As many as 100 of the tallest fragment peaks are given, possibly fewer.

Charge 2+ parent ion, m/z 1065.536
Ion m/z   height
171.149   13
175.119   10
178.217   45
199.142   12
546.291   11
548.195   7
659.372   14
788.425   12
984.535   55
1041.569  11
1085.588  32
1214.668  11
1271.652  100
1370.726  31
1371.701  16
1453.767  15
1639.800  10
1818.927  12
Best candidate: unidentified

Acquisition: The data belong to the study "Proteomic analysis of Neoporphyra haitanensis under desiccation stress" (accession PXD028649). Material from Pyropia haitanensis was analysed. Experimental condition: material: thalli; treatment: desiccation to 5% relative water content. For digestion, trypsin was used. Instrument: Orbitrap Fusion Lumos; fragmentation: HCD.